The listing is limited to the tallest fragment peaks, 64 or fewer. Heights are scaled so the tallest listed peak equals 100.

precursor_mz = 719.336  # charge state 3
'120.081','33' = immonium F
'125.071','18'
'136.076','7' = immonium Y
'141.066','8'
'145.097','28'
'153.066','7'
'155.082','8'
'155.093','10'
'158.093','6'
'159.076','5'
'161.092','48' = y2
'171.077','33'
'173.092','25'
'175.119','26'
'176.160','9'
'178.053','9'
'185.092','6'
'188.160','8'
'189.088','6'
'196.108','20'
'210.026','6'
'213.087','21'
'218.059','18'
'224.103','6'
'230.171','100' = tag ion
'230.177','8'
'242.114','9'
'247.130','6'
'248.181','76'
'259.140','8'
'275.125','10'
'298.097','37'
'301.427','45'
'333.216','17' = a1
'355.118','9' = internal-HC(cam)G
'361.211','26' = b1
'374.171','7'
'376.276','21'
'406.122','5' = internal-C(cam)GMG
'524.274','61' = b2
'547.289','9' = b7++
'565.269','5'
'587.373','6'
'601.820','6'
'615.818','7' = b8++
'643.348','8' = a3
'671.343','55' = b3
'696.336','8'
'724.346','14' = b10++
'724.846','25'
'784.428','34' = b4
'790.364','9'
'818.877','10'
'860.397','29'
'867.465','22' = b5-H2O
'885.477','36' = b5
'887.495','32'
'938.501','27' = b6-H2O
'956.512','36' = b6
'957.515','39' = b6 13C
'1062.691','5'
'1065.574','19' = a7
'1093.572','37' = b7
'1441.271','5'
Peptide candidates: {"(tmt)-MYFLTAHHC(cam)GMGTASTAA": "almost certain"}
Mods: a TMT 6/10/11-plex tag on the N-terminus and carbamidomethylation on C9
Elemental formula: C90[13C]4H143N24[15N]O27S3
Monoisotopic mass: 2154.9852 Da
Explained intensity: 50%
Bond coverage: 10 of 17
Source protein: Protease 1 (P15636)
Position in protein: 255-272
Neutral mass: 2154.986 Da
Order not fixed by the main ion series: C9-G10, M11-T16

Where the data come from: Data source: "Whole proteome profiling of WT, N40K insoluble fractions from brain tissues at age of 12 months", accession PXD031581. The sample is from Mus musculus. Experimental condition: run type: fraction series; material: hippocampus; time: 12 months of age; extract: RIPA-insoluble fraction (8 M urea, 2% SDS); tmt mix: wild type and N40K transgenic; fraction: 36. Digested with trypsin. Measured on Q Exactive HF (HCD).